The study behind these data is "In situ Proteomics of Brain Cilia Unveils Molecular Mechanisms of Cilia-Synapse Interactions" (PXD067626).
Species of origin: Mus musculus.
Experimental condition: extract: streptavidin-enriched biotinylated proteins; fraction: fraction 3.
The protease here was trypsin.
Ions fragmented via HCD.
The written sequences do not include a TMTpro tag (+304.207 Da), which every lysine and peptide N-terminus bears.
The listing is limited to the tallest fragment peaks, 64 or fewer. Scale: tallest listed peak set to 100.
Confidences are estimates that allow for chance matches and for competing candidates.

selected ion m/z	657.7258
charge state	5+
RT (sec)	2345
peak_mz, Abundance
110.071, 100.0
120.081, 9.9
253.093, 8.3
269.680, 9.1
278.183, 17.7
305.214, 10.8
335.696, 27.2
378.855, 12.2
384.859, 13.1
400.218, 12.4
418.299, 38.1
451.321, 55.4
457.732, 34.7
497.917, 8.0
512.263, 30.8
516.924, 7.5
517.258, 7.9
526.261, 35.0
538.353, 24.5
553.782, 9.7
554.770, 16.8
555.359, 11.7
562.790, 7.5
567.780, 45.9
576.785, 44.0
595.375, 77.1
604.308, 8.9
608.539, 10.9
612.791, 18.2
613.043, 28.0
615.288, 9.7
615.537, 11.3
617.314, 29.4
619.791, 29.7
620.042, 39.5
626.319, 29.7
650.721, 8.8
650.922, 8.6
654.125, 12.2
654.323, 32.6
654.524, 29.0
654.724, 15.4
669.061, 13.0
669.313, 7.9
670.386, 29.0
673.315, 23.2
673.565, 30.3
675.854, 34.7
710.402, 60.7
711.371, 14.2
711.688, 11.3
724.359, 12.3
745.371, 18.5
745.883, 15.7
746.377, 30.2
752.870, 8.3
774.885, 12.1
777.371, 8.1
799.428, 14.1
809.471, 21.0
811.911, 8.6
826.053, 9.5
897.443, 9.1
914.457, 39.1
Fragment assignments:
y1: 451.32
y2: 538.35
y2^2: 269.68
y3: 595.38
y4: 710.40
y5: 809.47
y11^2: 746.38
y12^2: 774.89
b1: 418.30
b2: 555.36
b2^2: 278.18
b3: 670.39
b3^2: 335.70
b4: 799.43
b4^2: 400.22
b5: 914.46
b5^2: 457.73
b6^2: 526.26
b7^2: 576.79
b7^3: 384.86
b8^2: 626.32
b9^2: 675.85
b10^2: 711.37
b12^2: 811.91
b14^2: 897.44
b20^3: 826.05
b6-H2O^2: 517.26
b7-H2O^2: 567.78
b8-H2O^2: 617.31
b11-H2O^2: 745.88
p-H2O^5: 654.13
p-NH3^5: 654.32
int HD: 253.09
Imm-H: 110.07
Imm-F: 120.08
cleaved tag: 305.21
p-NH3^5 M+1: 654.52
p-NH3^5 M+2: 654.72
Proposed peptide: LHDEDHTVVASNNGPAFTVEVDGSK + a calcium ion in place of two protons (+37.947 Da) (site open) 90%
Source protein: Propionyl-CoA carboxylase alpha chain, mitochondrial (Pcca, Q91ZA3)
Residues: 561-585
Species: Mus musculus
Precursor neutral mass: 3283.593 Da